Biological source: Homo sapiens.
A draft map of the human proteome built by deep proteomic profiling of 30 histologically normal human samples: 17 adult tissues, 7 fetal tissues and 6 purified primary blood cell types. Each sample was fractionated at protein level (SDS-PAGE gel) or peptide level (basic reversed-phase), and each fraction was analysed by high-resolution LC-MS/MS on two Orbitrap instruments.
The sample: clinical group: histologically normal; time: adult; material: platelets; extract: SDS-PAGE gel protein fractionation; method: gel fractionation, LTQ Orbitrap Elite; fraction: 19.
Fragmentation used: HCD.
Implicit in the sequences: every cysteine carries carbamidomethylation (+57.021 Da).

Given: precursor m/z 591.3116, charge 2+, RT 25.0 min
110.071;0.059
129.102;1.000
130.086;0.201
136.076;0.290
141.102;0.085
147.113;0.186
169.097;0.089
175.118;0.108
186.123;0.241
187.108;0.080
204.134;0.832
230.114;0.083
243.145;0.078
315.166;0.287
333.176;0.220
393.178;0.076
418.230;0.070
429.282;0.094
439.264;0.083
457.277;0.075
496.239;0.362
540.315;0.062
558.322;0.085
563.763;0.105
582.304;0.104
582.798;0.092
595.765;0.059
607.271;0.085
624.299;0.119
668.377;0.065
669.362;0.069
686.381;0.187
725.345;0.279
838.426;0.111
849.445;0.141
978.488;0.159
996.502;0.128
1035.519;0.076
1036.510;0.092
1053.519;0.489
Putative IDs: {"KGGTLTQYEGK": "99%"}
Calculated mass: 1180.6088 Da
Matched intensity: 90%
Species: Homo sapiens
Precursor neutral mass: 1180.609 Da
Order taken from the database: none
Ion assignments:
129.102 y1-18
130.086 y1-17
136.076 immonium Y
147.113 y1
169.097 b2-17
186.123 b2
187.108 y2-17
204.134 y2
230.114 int TQ
243.145 b3
315.166 y3-18
333.176 y3
393.178 int TQY
429.282 a5
439.264 b5-18
457.277 b5
496.239 y4
540.315 b6-18
558.322 b6
582.304 precursor-18(2+)
582.798 precursor-17(2+)
607.271 y5-17
624.299 y5
668.377 b7-18
686.381 b7
725.345 y6
838.426 y7
849.445 b8
978.488 b9
996.502 y9
1053.519 y10